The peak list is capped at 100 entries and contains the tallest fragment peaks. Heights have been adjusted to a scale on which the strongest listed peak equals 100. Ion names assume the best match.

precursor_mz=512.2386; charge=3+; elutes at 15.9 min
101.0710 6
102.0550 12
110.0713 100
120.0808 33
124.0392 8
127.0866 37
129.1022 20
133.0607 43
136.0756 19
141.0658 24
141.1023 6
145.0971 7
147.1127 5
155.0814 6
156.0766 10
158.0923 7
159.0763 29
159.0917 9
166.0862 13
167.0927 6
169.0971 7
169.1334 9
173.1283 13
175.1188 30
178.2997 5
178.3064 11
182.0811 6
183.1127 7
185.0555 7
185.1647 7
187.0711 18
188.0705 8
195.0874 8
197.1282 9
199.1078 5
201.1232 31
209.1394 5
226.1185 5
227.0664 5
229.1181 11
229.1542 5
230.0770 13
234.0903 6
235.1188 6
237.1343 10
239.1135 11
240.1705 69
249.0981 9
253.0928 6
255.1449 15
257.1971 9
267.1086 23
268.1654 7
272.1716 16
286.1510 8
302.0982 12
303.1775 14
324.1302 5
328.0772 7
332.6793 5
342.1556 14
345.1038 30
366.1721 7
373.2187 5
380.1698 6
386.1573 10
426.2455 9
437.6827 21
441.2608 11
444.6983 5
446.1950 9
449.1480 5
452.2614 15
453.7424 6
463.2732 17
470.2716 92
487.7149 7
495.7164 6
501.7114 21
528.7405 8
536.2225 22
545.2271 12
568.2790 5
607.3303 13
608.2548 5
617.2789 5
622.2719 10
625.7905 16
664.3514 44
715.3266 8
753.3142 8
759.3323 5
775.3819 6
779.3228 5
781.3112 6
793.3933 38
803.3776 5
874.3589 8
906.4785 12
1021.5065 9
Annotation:
101.0710  immonium Q
102.0550  immonium E
110.0713  immonium H
120.0808  immonium F
133.0607  y1
229.1181  y2-NH3
239.1135  a2
249.0981  b2-H2O
267.1086  b2
324.1302  int(AHD)
380.1698  b6²⁺
386.1573  b3-H2O
437.6827  b7²⁺
501.7114  b8²⁺
536.2225  b9-H2O²⁺
545.2271  b9²⁺
622.2719  b5
759.3323  b6
874.3589  b7
Likeliest peptide: HEHFAHDQSLSLN
Assignment confidence: secure, 99%
Chemical formula: C66H95N21O22
Error: -1.4 ppm
Explained intensity: 26%
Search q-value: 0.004
Observed mass: 1533.694 Da
Order not shown by the fragments: H1-E2, H3-A5, L10-L12

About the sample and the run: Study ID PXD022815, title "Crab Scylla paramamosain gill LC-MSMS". The biological source of the sample is Scylla paramamosain. Digestion protease: trypsin. The spectra come from Orbitrap Fusion Lumos, and fragmentation was by HCD.